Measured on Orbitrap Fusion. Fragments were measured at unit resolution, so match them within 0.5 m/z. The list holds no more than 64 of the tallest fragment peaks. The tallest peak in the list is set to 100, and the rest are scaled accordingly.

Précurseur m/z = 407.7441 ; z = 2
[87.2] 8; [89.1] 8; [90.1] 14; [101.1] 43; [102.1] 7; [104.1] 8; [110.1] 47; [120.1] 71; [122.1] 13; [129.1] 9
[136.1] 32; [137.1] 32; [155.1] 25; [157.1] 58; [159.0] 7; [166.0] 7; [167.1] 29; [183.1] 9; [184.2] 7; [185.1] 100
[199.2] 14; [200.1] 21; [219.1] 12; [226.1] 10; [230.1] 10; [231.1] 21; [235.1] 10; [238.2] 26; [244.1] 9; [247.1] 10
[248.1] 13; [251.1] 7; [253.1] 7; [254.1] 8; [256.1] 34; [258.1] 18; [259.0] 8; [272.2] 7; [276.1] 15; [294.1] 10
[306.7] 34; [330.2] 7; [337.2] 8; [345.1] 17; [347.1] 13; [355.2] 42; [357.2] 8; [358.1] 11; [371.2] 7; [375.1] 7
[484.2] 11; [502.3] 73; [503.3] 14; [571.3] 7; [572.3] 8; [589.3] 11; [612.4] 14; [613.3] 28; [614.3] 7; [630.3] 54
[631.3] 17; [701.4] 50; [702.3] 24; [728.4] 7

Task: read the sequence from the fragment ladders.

Precursor at m/z 407.7441 and 2+, hence neutral mass 813.474 Da.

Beginning at water plus a proton (19.018), read the y ions from the C-terminus:
y ion 256.1: +237.1 = residues left unassigned
y ion 355.2: +99.1 = V
y ion 502.3: +147.1 = F
y ion 630.3: +128.0 = K/Q
y ion 701.4: +71.1 = A
From the final y ion to the full peptide (MH+): 113.1 = L/I

From these steps alone: LA(K/Q)FV<gap 237.1>. I and L are not distinguished.

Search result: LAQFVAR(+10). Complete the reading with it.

AR(+10) weighs 237.146, for the gap of 237.1.
Whole peptide: calculated 813.474 Da, measured 813.474.

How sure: very strong
Peak labels: {"y2": 256.1, "y3": 355.2, "y4": 502.3, "y5": 630.3, "y6": 701.4, "y2-H2O": 238.2, "y3-H2O": 337.2, "b6-H2O": 612.4, "a2": 157.1, "b2-H2O or y1-H2O": 167.1, "y1 or b2": 185.1, "b6-NH3 or y5-NH3": 613.3, "Imm-F": 120.1, "y4 13C": 503.3, "y5 13C": 631.3, "y6 13C": 702.3}